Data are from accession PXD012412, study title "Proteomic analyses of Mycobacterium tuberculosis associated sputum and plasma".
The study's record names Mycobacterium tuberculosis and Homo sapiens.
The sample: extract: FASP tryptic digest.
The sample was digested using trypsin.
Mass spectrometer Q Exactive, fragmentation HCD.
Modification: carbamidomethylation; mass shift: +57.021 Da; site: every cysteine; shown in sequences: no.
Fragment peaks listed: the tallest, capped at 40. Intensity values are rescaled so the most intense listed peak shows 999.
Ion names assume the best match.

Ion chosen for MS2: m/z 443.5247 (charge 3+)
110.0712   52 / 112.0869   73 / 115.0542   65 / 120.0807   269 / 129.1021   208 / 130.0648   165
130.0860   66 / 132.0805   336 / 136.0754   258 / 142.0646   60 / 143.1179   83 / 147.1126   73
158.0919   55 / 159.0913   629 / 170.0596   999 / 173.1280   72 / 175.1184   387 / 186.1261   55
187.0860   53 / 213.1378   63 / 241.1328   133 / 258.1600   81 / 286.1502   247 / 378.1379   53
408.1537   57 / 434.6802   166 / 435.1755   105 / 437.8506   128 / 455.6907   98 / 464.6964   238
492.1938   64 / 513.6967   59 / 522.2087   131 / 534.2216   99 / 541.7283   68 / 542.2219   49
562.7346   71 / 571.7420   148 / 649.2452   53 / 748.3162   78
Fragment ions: 175.1184 (y1) | 408.1537 (y6²⁺) | 464.6964 (y7²⁺) | 522.2087 (y8²⁺) | 571.7420 (y9²⁺) | 158.0919 (y1-NH3) | 286.1502 (y2-H2O) | 455.6907 (y7-H2O²⁺) | 513.6967 (y8-NH3²⁺) | 562.7346 (y9-H2O²⁺) | 258.1600 (a2) | 437.8506 (precursor-NH3³⁺) | 112.0869 (immonium R-NH3) | 159.0913 (immonium W)
Best match: WVDIALECER and a calcium ion in place of two protons (+37.947 Da), position not fixed by the fragments [0.90]
Neutral mass: 1327.552 Da